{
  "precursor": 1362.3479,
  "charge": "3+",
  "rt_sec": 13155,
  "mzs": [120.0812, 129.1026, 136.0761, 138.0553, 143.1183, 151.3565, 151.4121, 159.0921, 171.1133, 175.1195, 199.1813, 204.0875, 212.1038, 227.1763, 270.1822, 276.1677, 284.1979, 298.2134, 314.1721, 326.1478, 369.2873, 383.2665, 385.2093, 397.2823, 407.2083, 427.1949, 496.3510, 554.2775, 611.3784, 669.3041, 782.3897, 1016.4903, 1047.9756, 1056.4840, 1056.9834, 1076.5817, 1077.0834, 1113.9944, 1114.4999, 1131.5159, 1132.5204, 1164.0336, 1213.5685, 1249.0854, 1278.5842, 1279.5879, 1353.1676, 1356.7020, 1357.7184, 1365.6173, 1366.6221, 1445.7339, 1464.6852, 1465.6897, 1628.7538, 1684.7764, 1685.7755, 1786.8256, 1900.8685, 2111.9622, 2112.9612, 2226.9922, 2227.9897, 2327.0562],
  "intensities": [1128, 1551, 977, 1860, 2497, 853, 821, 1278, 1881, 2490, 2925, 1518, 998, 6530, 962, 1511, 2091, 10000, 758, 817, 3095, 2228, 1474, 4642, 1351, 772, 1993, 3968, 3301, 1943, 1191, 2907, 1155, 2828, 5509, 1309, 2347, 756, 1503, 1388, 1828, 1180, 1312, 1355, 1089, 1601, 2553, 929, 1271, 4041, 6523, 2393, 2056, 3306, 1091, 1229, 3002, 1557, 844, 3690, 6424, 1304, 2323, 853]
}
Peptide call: IIGTMINGIC[Carbamidomethyl]PLEDEDEENSLLNQALRC[Carbamidomethyl]PNPKFQR
Confidence: about even
Could also be: n/a
Observed mass: 4084.022 Da
Assigned peaks: [(175.12, "y(1)"), (227.18, "b(2)"), (284.20, "b(3)"), (1900.87, "b(17)"), (2327.06, "b(21)-NH3"), (199.18, "a(2)"), (120.08, "imm F")]
Looks chimeric with: ILAVVDPNNTGYVSFDSFLDFMTR, charge 2, m/z 1361.18; its peaks: y(2) 276.17, b(3) 298.21, b(4) 397.28, y(3) 407.21, b(5) 496.35, y(4) 554.28, b(6) 611.38, y(5) 669.30, y(6) 782.39, y(8) 1016.49, y(9) 1131.52, y(10) 1278.58, y(11) 1365.62, y(12) 1464.69, y(14) 1684.78

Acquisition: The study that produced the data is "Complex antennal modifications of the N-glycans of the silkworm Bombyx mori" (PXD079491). Sample: Bombyx mori. enzyme=trypsin. Note that the data were acquired on Q Exactive HF with HCD fragmentation.